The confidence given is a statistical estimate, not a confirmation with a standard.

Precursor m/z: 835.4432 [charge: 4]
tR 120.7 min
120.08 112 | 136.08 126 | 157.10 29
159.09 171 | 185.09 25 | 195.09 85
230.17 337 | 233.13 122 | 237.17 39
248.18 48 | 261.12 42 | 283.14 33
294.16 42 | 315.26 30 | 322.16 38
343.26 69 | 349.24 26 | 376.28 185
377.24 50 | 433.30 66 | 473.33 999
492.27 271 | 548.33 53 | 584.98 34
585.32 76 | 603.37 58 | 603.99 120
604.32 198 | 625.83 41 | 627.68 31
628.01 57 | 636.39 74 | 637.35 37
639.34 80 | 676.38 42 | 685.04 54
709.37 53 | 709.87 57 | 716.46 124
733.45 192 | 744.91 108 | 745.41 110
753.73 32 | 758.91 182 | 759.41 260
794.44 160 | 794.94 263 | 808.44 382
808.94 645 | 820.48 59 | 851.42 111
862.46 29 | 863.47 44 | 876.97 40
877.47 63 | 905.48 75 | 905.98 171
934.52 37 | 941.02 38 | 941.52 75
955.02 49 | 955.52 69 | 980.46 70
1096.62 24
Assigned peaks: 376.28 (y1+), 473.33 (y2+), 237.17 (y2++), 636.39 (y3+), 733.45 (y4+), 820.48 (y5+), 934.52 (y6+), 377.24 (b1+), 492.27 (b2+), 639.34 (b3+), 851.42 (b5+), 980.46 (b6+), 709.37 (b10++), 758.91 (b11++), 808.44 (b12++), 876.97 (b13++), 584.98 (b13+++), 905.48 (b14++), 603.99 (b14+++), 955.02 (b15++), 349.24 (a1+), 157.10 (int(GV)), 185.09 (int(SP)), 195.09 (int(HG)), 233.13 (int(PY-CO)), 261.12 (int(PY)), 294.16 (int(VHG)), 120.08 (imm F), 136.08 (imm Y), 159.09 (imm W), 230.17 (whole tag), 604.32 (b14+++ iso1), 709.87 (b10++ iso1), 759.41 (b11++ iso1), 808.94 (b12++ iso1), 877.47 (b13++ iso1), 955.52 (b15++ iso1)
Leading candidate: (+229.16)-FDFPDELRPAVVHGVWYFNSPYPK(+229.16) 99%
Modified residues: a TMT 6/10/11-plex tag on the N-terminus and a TMT 6/10/11-plex tag on K24 | Formula: C156[13C]8H230N34[15N]2O39 | Theoretical neutral mass: 3337.7330 Da | Intensity explained: 74% | Cleavages seen: 17 of 23 | Source protein: Myelin-associated glycoprotein (Mag, P20917) | Location: 44-67
Probable co-eluting peptide: (+229.16)-IPYLPITNFNQNWQDGK(+229.16)/3 at m/z 836.13, with 433.30 (y2+), 548.33 (y3+), 603.37 (b3+), 676.38 (y4+), 716.46 (b4+), 862.46 (y5+)

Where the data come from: The sample is from Mus musculus. Conditions of this sample: material: spinal cord, Triton X-100 insoluble fraction; extract: 0.5% Triton X-100 insoluble fraction. Proteolysis: trypsin. These spectra were measured on Orbitrap Fusion Lumos.